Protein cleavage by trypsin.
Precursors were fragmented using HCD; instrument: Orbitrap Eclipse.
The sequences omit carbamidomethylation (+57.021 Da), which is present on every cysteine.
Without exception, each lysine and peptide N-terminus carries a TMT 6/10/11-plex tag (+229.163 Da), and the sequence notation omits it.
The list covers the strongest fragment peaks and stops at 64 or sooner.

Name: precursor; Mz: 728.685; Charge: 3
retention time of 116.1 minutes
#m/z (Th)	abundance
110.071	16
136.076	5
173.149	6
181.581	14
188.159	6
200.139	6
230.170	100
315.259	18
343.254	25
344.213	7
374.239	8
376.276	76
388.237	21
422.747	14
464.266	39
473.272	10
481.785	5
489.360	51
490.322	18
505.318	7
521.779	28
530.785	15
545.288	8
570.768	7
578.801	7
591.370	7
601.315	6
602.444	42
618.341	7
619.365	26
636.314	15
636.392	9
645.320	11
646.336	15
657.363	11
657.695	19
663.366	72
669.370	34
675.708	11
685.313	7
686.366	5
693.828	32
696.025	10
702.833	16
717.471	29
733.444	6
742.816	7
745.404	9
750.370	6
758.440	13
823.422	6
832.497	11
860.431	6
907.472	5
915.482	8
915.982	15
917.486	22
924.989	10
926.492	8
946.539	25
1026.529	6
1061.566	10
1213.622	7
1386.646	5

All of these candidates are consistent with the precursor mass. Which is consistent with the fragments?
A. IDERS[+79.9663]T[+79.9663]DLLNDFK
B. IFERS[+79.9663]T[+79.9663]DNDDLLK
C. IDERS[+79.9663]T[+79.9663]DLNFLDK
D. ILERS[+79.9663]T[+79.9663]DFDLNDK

Option B: IFERS[+79.9663]T[+79.9663]DNDDLLK.

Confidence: very high
Assignments: 230.170 (intact tag), 376.276 (y1), 489.360 (y2), 602.444 (y3), 717.471 (y4), 619.365 (b3), 343.254 (b1), 946.539 (y6), 388.237 (b4^2), 315.259 (a1), 490.322 (b2), 422.747 (b5-H3PO4^2), 758.440 (b4-NH3), 832.497 (y5), 1061.566 (y7), 696.025 (parent-H3PO4^3), 591.370 (a3), 570.768 (b7-H3PO4^2), 742.816 (b10-H3PO4^2)